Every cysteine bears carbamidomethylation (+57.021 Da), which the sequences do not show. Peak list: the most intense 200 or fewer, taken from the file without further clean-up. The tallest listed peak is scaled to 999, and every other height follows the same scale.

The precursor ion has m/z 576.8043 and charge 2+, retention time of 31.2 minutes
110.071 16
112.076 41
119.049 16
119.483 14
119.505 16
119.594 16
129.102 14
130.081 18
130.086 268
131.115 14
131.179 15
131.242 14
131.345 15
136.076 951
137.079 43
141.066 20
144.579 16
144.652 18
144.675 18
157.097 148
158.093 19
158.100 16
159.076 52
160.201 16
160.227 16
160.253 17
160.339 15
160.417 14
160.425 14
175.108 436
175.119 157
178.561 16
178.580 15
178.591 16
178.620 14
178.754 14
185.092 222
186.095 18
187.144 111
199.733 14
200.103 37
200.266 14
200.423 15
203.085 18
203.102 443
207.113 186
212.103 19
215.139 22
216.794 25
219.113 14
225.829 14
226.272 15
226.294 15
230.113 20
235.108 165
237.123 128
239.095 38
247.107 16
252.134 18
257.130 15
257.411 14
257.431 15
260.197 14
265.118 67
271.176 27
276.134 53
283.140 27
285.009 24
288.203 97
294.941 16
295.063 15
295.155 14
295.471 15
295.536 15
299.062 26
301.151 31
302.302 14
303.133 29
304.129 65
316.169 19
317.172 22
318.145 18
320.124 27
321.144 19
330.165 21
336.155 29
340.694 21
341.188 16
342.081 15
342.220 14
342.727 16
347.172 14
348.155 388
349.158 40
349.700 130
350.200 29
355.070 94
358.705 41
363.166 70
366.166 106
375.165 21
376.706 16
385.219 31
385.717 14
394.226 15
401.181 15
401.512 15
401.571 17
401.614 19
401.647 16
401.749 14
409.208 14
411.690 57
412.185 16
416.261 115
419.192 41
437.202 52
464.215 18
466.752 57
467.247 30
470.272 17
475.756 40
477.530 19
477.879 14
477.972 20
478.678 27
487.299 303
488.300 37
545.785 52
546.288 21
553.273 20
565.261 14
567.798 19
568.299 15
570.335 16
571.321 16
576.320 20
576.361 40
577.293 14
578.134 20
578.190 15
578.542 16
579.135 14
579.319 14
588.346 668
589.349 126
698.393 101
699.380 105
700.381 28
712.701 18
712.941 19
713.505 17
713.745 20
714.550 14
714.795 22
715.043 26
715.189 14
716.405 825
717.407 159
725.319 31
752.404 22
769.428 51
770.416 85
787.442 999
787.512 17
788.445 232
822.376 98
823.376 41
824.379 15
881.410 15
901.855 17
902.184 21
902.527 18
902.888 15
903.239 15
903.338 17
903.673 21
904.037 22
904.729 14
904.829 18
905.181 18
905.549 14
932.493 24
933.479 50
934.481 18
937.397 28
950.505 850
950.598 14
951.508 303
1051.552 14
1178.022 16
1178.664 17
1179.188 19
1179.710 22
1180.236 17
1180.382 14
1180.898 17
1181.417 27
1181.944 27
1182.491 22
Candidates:
* TTYAQTAQIR	0.99
Modified residues: none; Elemental formula: C49H81N15O17; Calculated mass: 1151.5935 Da; Error: +0.5 ppm; Explained intensity: 74%; Backbone bonds with an ion: 9 of 9; Measured neutral mass: 1151.594 Da
Identified fragments: 136.076 (imm Y); 137.079 (imm Y isotope); 158.093 (y(1)-NH3); 175.108 (a(2)); 175.119 (y(1)); 185.092 (b(2)-H2O); 186.095 (b(2)-H2O isotope); 200.103 (internal-AQ); 203.102 (b(2)); 207.113 (internal-YA-CO); 212.103 (internal-QT-H2O); 230.113 (internal-QT); 235.108 (internal-YA); 237.123 (internal-TY-CO); 247.107 (internal-TY-H2O); 265.118 (internal-TY); 271.176 (y(2)-NH3); 283.140 (internal-AQT-H2O); 288.203 (y(2)); 301.151 (internal-AQT); 318.145 (internal-TYA-H2O); 336.155 (internal-TYA); 348.155 (b(3)-H2O); 349.158 (b(3)-H2O isotope); 349.700 (y(6)-H2O 2+); 350.200 (y(6)-H2O 2+ isotope); 358.705 (y(6) 2+); 363.166 (internal-YAQ); 366.166 (b(3)); 385.219 (y(7)-H2O 2+); 385.717 (y(7)-H2O 2+ isotope); 394.226 (y(7) 2+); 409.208 (a(4)); 416.261 (y(3)); 419.192 (b(4)-H2O); 437.202 (b(4)); 464.215 (internal-TYAQ); 466.752 (y(8)-H2O 2+); 467.247 (y(8)-NH3 2+); 470.272 (y(4)-NH3); 475.756 (y(8) 2+); 487.299 (y(4)); 488.300 (y(4) isotope); 565.261 (b(5)); 567.798 (p-H2O 2+); 568.299 (p-H2O 2+ isotope); 570.335 (y(5)-H2O); 571.321 (y(5)-NH3); 588.346 (y(5)); 589.349 (y(5) isotope); 698.393 (y(6)-H2O); 699.380 (y(6)-NH3); 700.381 (y(6)-NH3 isotope); 716.405 (y(6)); 717.407 (y(6) isotope); 769.428 (y(7)-H2O); 770.416 (y(7)-NH3); 787.442 (y(7)); 788.445 (y(7) isotope); 932.493 (y(8)-H2O); 933.479 (y(8)-NH3); 934.481 (y(8)-NH3 isotope); 950.505 (y(8)); 951.508 (y(8) isotope); 1051.552 (y(9))

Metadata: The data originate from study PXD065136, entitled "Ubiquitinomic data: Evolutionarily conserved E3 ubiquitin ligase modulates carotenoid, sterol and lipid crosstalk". Organism: Phaffia rhodozyma. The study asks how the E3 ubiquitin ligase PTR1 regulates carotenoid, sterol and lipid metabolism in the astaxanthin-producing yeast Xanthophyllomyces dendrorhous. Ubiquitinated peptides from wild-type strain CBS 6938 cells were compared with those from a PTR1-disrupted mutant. Recorded for this sample: strain: CBS 6938; genotype: wild type; material: cells; time: 12 h culture; extract: K-ε-GG ubiquitin remnant peptide enrichment. Proteolytic enzyme: trypsin. MS instrument: Q Exactive HF-X | fragmentation: HCD.